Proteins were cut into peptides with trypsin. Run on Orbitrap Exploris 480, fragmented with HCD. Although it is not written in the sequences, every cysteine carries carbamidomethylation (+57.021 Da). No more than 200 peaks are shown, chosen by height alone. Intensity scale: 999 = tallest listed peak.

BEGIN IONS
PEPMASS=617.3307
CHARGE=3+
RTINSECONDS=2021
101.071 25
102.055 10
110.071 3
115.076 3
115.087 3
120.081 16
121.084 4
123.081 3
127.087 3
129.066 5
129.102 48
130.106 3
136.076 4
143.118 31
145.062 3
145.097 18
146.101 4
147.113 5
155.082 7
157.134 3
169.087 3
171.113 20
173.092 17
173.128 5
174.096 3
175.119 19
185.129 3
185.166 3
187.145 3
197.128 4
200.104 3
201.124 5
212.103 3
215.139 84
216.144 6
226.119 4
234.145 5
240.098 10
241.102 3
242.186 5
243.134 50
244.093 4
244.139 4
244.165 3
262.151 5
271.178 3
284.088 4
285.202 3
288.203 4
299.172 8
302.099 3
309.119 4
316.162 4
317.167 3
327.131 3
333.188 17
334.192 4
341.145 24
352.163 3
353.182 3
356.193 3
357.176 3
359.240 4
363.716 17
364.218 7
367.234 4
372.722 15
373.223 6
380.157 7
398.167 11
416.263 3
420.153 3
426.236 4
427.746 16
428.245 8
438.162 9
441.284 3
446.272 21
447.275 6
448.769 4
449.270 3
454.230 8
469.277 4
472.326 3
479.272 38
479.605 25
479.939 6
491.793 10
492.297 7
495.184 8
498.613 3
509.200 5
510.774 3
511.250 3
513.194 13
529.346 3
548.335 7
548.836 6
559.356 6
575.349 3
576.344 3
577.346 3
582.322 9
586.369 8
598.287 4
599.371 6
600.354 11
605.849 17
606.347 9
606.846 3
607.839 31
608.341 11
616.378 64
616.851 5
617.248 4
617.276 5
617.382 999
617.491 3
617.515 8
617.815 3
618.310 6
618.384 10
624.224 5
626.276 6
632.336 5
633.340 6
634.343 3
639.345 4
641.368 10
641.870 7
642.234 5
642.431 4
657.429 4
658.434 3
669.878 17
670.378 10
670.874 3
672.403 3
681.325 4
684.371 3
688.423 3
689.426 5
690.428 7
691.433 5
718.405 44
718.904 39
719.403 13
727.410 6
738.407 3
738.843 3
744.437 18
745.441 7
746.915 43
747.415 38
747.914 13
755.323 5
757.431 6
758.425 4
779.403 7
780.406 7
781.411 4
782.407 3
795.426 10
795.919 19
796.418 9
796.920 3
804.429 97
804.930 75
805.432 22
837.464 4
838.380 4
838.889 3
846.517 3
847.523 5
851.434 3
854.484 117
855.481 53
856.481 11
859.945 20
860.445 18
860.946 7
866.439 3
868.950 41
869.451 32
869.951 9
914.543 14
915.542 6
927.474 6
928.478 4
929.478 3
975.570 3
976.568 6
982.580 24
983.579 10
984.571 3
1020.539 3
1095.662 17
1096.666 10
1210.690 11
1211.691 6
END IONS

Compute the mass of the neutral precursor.
It is 1848.970 Da, since (m/z − 1.00728) × 3 gives that value.

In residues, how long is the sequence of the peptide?
18 residues long.

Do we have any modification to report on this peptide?
Yes. What should be reported: deamidation on N3.

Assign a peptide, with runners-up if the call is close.
IEN(deam)GPGADIKPGNNLALR (prob. 99%)

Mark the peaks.
854.484 -> y8+, 804.429 -> y16++, 215.139 -> a2+, 804.930 -> y16++ isotope, 855.481 -> y8+ isotope, 243.134 -> b2+, 718.405 -> y14++, 746.915 -> y15++, 868.950 -> y17++, 718.904 -> y14++ isotope, 747.415 -> y15++ isotope, 869.451 -> y17++ isotope, 101.071 -> internal-GA-CO, 982.580 -> y9+, 341.145 -> internal-PGAD, 805.432 -> y16++ 2nd isotope, 859.945 -> y17-H2O++, 795.919 -> y16-NH3++, 175.119 -> y1+, 860.445 -> y17-H2O++ isotope, 1095.662 -> y10+, 605.849 -> y11++, 669.878 -> y13++, 427.746 -> y8++, 719.403 -> y14++ 2nd isotope, 747.914 -> y15++ 2nd isotope, 856.481 -> y8+ 2nd isotope, 1210.690 -> y11+, 983.579 -> y9+ isotope, 795.426 -> y16-H2O++, 491.793 -> y9++, 1096.666 -> y10+ isotope, 670.378 -> y13++ isotope, 641.368 -> y12++, 102.055 -> E immonium, 606.347 -> y11++ isotope, 796.418 -> y16-NH3++ isotope, 582.322 -> internal-PGADIK, 869.951 -> y17++ 2nd isotope, 586.369 -> y5+, 454.230 -> internal-PGADI, 428.245 -> y8++ isotope, 299.172 -> internal-NLA, 548.335 -> y10++, 641.870 -> y12++ isotope, 860.946 -> y17-H2O++ 2nd isotope, 492.297 -> y9++ isotope, 155.082 -> internal-GP, 1211.691 -> y11+ isotope, 216.144 -> a2+ isotope, 757.431 -> y7+, 548.836 -> y10++ isotope, 129.066 -> internal-GA, 242.186 -> internal-IK, 755.323 -> b8+, 359.240 -> y3+, 244.139 -> b2+ isotope, 288.203 -> y2+, 226.119 -> internal-PGA, 284.088 -> internal-EN(deam)G-H2O, 244.093 -> internal-GAD, 681.325 -> b14-NH3++, 837.464 -> y8-NH3+, 212.103 -> internal-GPG, 357.176 -> internal-GADI, 670.874 -> y13++ 2nd isotope, 271.178 -> y2-NH3+, 302.099 -> internal-EN(deam)G, 127.087 -> internal-GP-CO, 157.134 -> internal-LA-CO, 738.407 -> y15-NH3++, 185.129 -> internal-LA, 472.326 -> y4+, 327.131 -> internal-N(deam)GPG, 796.920 -> y16-NH3++ 2nd isotope, 606.846 -> y11++ 2nd isotope

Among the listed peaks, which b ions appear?
b2 and b8.

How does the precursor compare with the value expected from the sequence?
m/z calculated: 617.3304. Resulting error: +0.5 ppm.

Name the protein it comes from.
Large ribosomal subunit protein uL2 (rplB, D6B586, Streptomyces albidoflavus), residues 117 to 134.

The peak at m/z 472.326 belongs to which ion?
Ion y4+ is the peak at m/z 472.326: the last 4 residues (LALR), charge 1+.